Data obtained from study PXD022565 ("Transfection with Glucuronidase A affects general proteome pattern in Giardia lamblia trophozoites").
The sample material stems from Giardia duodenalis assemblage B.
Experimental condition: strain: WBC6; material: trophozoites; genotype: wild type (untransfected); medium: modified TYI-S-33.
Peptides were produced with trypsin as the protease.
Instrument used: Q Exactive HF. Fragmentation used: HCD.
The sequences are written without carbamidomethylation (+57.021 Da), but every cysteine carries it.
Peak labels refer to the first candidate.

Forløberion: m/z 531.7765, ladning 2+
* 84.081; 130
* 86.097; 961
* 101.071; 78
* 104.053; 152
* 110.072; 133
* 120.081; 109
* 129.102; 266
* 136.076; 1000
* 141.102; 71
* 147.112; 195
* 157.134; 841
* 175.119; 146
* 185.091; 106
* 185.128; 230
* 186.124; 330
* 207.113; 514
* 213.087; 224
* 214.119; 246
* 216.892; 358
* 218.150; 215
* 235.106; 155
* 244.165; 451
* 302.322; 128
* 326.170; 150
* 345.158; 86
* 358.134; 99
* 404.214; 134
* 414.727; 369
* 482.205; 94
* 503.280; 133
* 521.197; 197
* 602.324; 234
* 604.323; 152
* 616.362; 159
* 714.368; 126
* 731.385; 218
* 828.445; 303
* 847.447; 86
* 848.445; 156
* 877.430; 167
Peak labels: [(147.112, "y1"), (218.150, "y2"), (404.214, "y4"), (503.280, "y5"), (616.362, "y6"), (731.385, "y7"), (828.445, "y8"), (414.727, "y8^2+"), (235.106, "b2"), (129.102, "y1-H2O"), (714.368, "y7-NH3"), (207.113, "a2"), (185.091, "internal PD-CO"), (213.087, "internal PD"), (326.170, "internal PDL"), (84.081, "imm. K-NH3"), (86.097, "imm. L/I"), (136.076, "imm. Y")]
Interpretation: YAPDLVGEAK, 99%
Modified residues: none
Mass error: -0.8 ppm
Intensity explained: 54%
Bonds covered: 7 of 9
Observed mass: 1061.538 Da